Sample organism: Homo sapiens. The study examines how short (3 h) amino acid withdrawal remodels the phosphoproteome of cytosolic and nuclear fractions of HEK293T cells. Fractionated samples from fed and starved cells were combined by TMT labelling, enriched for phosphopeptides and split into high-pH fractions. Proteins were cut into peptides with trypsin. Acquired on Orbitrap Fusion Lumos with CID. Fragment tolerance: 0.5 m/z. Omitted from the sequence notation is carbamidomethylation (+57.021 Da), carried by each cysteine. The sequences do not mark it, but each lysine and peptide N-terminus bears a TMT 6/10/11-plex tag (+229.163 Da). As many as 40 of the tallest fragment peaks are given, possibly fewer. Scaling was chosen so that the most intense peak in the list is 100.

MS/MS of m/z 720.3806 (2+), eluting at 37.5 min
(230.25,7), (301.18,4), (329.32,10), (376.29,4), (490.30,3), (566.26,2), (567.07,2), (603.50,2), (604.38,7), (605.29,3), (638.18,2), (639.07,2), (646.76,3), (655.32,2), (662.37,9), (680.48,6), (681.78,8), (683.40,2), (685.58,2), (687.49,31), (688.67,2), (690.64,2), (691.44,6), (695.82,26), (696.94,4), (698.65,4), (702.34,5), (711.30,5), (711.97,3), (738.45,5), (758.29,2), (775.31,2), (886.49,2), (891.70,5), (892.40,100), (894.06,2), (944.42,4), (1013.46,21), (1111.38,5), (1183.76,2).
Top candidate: VPS(ph)AGDVEK
Match confidence: 0.99
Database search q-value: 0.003 | Organism: Homo sapiens | Measured neutral mass: 1438.747 Da
Assigned peaks:
301.18 a1
329.32 b1
376.29 y1
566.26 b4-H3PO4
604.38 y3
605.29 y3 iso1
702.34 y4-NH3
711.30 precursor-H2O++
738.45 b6-H3PO4
1013.46 y8-H3PO4
1111.38 y8